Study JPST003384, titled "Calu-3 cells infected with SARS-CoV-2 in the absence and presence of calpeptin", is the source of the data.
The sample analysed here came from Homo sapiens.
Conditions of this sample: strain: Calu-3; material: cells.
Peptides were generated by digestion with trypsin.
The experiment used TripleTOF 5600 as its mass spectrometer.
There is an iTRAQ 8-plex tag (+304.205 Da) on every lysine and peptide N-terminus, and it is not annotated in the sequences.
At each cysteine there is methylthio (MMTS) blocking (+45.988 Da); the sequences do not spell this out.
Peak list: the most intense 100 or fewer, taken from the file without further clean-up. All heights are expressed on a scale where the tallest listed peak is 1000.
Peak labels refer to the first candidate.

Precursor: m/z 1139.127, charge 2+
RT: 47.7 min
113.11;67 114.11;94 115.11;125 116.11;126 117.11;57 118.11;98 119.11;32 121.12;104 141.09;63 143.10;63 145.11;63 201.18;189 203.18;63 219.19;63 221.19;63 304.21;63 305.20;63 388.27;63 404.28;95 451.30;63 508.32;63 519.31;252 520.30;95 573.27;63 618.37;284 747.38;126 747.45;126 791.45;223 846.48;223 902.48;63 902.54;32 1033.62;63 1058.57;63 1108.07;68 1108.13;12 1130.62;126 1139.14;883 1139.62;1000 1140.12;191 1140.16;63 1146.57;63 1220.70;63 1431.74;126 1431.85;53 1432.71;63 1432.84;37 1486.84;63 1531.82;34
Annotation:
  113.11 reporter
  114.11 reporter
  115.11 reporter
  116.11 reporter
  117.11 reporter
  118.11 reporter
  119.11 reporter
  121.12 reporter
  404.28 b1
  519.31 b2
  618.37 b3
  791.45 y5
  846.48 b5
  902.48 y6-H2O
  1058.57 b7
  1130.62 precursor-NH3²⁺
  1431.74 y11
Putative peptide: VDVEVPDVSLEGPEGK, good
Formula: C86[13C]14H165N23[15N]2O34
Intensity explained: 35%
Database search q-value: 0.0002
Protein: Neuroblast differentiation-associated protein AHNAK (AHNAK, Q09666)
Measured neutral mass: 2276.239 Da